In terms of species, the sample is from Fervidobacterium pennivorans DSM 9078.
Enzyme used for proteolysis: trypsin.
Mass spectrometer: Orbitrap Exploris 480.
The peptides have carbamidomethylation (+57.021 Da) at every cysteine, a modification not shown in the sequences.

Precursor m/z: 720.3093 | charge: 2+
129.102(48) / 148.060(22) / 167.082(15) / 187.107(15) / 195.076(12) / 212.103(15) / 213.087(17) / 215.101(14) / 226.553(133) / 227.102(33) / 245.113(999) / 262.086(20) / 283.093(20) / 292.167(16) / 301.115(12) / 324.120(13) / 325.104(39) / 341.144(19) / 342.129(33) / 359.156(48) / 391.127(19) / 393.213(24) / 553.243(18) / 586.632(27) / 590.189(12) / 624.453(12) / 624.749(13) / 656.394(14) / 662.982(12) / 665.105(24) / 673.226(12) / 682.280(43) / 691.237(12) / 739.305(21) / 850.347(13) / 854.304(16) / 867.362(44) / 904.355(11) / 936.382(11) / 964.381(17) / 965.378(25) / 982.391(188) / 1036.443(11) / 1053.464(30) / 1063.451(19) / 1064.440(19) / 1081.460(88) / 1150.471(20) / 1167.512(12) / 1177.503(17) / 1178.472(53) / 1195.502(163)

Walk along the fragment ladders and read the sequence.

The precursor at m/z 720.3093 with charge 2+ has a neutral mass of 1438.604 Da.

From the C-terminus, the y series, with water plus one proton (19.018) as its origin:
y1 148.060: +129.042 = E
y2 245.113: +97.053 = P
y3 359.156: +114.043 = N
Remainder from the last y ion to MH+: 1080.46 = a gap of unknown composition

From a start of one proton (1.007), the b ions read from the N-terminal end:
b2 292.167: +291.160 = a gap that may be K + Y (this step gives no order)
b3 393.213: +101.046 = T
b4 553.243: +160.030 = C(+57.02)
b5 682.280: +129.037 = E
b6 739.305: +57.025 = G
b7 867.362: +128.057 = Q
b8 982.391: +115.029 = D
b9 1081.460: +99.069 = V
b10 1195.502: +114.042 = N
Spacing between the final b ion and MH+ minus water: 226.10 = a gap that may be E + P (this step gives no order)

Together the steps give <gap 291.160>TCEGQDVNPE, with each open stretch written as its mass.

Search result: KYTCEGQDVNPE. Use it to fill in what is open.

- KY: calculated 291.158, observed 291.160
The whole peptide comes to 1438.603 Da, against 1438.604 measured.

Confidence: near certain
Assigned peaks:
148.06 → y1
245.11 → y2
359.16 → y3
292.17 → b2
393.21 → b3
553.24 → b4
682.28 → b5
739.31 → b6
867.36 → b7
982.39 → b8
1081.46 → b9
1195.50 → b10
227.10 → y2-H2O
341.14 → y3-H2O
342.13 → y3-NH3
964.38 → b8-H2O
1063.45 → b9-H2O
1064.44 → b9-NH3
1177.50 → b10-H2O
1178.47 → b10-NH3
1053.46 → a9
1167.51 → a10
187.11 → int. DV-CO
212.10 → int. NP
215.10 → int. DV
262.09 → int. TC
301.12 → int. GQD
391.13 → int. TCE